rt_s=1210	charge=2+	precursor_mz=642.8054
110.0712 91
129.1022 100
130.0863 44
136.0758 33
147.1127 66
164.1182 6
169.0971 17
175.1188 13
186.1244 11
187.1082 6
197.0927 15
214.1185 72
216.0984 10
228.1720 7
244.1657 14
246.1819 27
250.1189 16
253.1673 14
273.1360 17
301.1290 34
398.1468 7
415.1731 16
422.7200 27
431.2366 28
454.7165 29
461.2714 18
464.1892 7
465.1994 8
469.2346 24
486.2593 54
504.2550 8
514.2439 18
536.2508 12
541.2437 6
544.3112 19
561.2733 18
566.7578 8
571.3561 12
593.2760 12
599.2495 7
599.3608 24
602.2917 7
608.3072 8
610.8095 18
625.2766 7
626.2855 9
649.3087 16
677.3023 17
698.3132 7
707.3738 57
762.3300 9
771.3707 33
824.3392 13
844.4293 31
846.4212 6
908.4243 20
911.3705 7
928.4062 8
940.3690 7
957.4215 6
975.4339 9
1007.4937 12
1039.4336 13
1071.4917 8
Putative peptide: VNYHYM[Oxidation]SQVK
Confidence: firm
Modifications: oxidation on M6; Chemical formula: C57H85N15O17S; Theoretical neutral mass: 1283.5969 Da; Precursor error: -0.5 ppm; Share of listed intensity explained: 74%; Bond coverage: 9 of 9; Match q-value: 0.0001; Measured neutral mass: 1283.596 Da
Fragment annotation: [(129.1022, "y1-H2O+"), (110.0712, "imm. H"), (214.1185, "b2+"), (147.1127, "y1+"), (707.3738, "y6-CH4SO+"), (130.0863, "y1-NH3+"), (301.1290, "internal-YH"), (771.3707, "y6+"), (136.0758, "imm. Y"), (844.4293, "y7-CH4SO+"), (454.7165, "y7++"), (246.1819, "y2+"), (422.7200, "y7-CH4SO++"), (908.4243, "y7+"), (544.3112, "y5-CH4SO+"), (461.2714, "y4+"), (514.2439, "b4+"), (610.8095, "p-CH4SO++"), (561.2733, "y9-CH4SO++"), (677.3023, "b5+"), (273.1360, "internal-YH-CO"), (649.3087, "a5+"), (415.1731, "internal-NYH"), (197.0927, "b2-NH3+"), (1039.4336, "b8+"), (824.3392, "b6+"), (536.2508, "y8++"), (1007.4937, "y8-CH4SO+"), (593.2760, "y9++"), (186.1244, "a2+"), (216.0984, "internal-SQ"), (975.4339, "b8-CH4SO+"), (1071.4917, "y8+"), (608.3072, "y5+"), (911.3705, "b7+"), (228.1720, "y2-H2O+"), (464.1892, "internal-YHY")]

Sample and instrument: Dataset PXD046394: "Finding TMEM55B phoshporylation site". The sample analysed here came from Homo sapiens. Experimental condition: strain: U2OS; material: cells; genotype: TMEM55B wild type-GFP expression (adenovirus); extract: GFP pull-down, gel band, chymotrypsin digest. Setup: Orbitrap Fusion Lumos, HCD.